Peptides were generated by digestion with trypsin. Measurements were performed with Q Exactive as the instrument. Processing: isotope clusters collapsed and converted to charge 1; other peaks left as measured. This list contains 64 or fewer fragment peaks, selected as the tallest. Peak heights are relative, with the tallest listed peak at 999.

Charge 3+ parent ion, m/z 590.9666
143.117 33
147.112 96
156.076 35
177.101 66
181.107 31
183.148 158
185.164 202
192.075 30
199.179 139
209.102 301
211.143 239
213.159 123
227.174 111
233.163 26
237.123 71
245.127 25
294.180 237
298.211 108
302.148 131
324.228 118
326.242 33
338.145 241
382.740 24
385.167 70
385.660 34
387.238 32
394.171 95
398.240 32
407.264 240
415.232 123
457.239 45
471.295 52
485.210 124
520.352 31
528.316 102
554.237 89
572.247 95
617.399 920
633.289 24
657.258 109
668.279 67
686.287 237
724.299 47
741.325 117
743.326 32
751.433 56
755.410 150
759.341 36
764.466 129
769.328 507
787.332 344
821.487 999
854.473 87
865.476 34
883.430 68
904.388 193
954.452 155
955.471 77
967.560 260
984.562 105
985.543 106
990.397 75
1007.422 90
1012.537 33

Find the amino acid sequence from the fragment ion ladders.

The precursor sits at m/z 590.9666 with charge 3+, so the neutral mass is 1769.878 Da.

The y series goes from the C-terminus, and its starting value is water plus a proton (19.018):
y1 147.112: +128.094 = K
y2 294.180: +147.068 = F
y3 407.264: +113.084 = L/I
y4 520.352: +113.088 = L/I
y5 617.399: +97.047 = P
y6 764.466: +147.067 = F
y7 821.487: +57.021 = G
y8 984.562: +163.075 = Y
Mass difference, last y ion to MH+: 786.32 = a stretch that the mass alone does not identify

b series, reading in from the N-terminus, initial value a proton (1.007):
b2 209.102: +208.095 = maybe A + H; order not shown
b3 338.145: +129.043 = E
b4 485.210: +147.065 = F
b5 572.247: +87.037 = S
b6 686.287: +114.040 = N
b7 787.332: +101.045 = T
b9 1007.422: +220.090 = maybe G + Y; order not shown

What the steps support is [gap 208.095]EFSNTYGFPLLFK; they leave the rest open. Read L as L or I.

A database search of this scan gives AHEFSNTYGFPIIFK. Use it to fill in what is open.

208.095 Da is AH, whose residues add up to 208.096.
Calculated mass 1769.878 Da; observed 1769.878 Da.

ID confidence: confident, 99%
Identified fragments: y1 at 147.112, a2 at 181.107, int. PI-28 at 183.148, int. II-28 at 199.179, b2 at 209.102, int. PI at 211.143, int. II at 227.174, int. FP at 245.127, y2 at 294.180, int. GFP at 302.148, int. PII at 324.228, b3 at 338.145, y6^2+ at 382.740, b7-18^2+ at 385.167, b7-17^2+ at 385.660, b7^2+ at 394.171, y3 at 407.264, int. GFPI at 415.232, int. FPII at 471.295, b4 at 485.210, y4 at 520.352, b5-18 at 554.237, b5 at 572.247, y5 at 617.399, b6-18 at 668.279, b6 at 686.287, a7 at 759.341, y6 at 764.466, b7-18 at 769.328, b7 at 787.332, y7 at 821.487, y8 at 984.562, b9-17 at 990.397, b9 at 1007.422